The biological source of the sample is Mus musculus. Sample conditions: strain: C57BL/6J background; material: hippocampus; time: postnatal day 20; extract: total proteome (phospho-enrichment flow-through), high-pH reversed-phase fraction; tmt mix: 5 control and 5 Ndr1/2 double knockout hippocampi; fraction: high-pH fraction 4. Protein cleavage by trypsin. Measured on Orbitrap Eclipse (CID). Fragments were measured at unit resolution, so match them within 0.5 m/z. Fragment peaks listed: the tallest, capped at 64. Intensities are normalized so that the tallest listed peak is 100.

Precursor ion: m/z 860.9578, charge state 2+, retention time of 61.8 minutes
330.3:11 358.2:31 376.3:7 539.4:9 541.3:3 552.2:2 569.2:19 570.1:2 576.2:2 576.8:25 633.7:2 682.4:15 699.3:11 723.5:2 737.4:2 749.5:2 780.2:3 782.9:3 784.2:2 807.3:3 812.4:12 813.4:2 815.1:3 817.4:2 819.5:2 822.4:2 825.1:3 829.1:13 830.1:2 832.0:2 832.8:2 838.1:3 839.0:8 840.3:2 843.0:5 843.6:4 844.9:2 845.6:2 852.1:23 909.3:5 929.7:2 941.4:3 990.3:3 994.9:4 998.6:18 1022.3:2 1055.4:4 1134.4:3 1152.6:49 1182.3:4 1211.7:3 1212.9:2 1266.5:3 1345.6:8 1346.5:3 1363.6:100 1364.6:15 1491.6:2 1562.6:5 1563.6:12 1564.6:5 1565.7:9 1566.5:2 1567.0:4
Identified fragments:
| m/z | ion |
|---|---|
| 376.3 | y1 |
| 539.4 | y2 |
| 699.3 | y3 |
| 812.4 | y4 |
| 941.4 | y5 |
| 998.6 | y6 |
| 1055.4 | y7 |
| 1152.6 | y8 |
| 576.8 | y8²⁺ |
| 1266.5 | y9 |
| 1363.6 | y10 |
| 358.2 | b1 |
| 569.2 | b3 |
| 723.5 | b5 |
| 780.2 | b6 |
| 909.3 | b7 |
| 1345.6 | b10 |
| 1134.4 | y8-H2O |
| 552.2 | b3-NH3 |
| 330.3 | a1 |
| 541.3 | a3 |
| 682.4 | y10²⁺ or y3-NH3 |
| 852.1 | prec-H2O²⁺ |
| 570.1 | b3 isotope |
| 813.4 | y4 isotope |
| 1346.5 | b10 isotope |
| 1364.6 | y10 isotope |
Peptide candidates: {"(+229.16)-QPNPGGELC(+57.02)YK(+229.16)": "confident, 99%"}
Modifications: a TMT 6/10/11-plex tag on the N-terminus, carbamidomethylation on C9 and a TMT 6/10/11-plex tag on K11
Monoisotopic mass: 1719.9020 Da
Error: -0.5 ppm
Intensity explained: 75%
Source protein: Tubulin--tyrosine ligase-like protein 12 (Ttll12, Q3UDE2)
Residues: 85-95
Species: Mus musculus